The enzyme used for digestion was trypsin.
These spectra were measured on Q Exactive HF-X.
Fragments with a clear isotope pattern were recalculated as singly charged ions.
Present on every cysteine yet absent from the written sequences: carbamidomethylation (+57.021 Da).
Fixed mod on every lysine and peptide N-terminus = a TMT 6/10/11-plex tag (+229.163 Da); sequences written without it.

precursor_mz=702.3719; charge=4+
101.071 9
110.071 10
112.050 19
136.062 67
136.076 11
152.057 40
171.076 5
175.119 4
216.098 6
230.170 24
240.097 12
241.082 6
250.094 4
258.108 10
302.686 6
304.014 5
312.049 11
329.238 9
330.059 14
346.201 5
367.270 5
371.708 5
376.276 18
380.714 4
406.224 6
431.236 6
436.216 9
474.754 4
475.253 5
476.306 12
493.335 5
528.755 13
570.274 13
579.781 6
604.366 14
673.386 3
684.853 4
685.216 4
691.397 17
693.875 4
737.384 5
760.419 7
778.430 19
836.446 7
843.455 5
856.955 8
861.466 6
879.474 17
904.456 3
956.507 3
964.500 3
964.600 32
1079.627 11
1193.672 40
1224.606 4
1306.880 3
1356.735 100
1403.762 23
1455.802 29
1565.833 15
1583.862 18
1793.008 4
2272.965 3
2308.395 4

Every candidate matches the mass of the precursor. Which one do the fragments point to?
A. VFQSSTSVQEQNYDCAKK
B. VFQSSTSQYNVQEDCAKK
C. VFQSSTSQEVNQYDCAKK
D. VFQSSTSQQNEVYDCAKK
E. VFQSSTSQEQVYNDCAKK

Candidate E, VFQSSTSQEQVYNDCAKK.

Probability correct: 99%
Fragment annotation: 1356.735 y7, 1193.672 y6, 964.600 y4, 1455.802 y8, 230.170 cleaved tag, 778.430 b5, 1583.862 y9, 376.276 y1, 879.474 b6, 691.397 b4, 604.366 b3, 240.097 internal QE-H2O, 476.306 b2, 1079.627 y5, 136.076 Y immonium, 258.108 internal QE, 101.071 Q immonium, 329.238 b1, 856.955 y10^2, 760.419 b5-H2O, 216.098 internal QS, 861.466 b6-H2O, 367.270 y2^2, 964.500 y12^2, 673.386 b4-H2O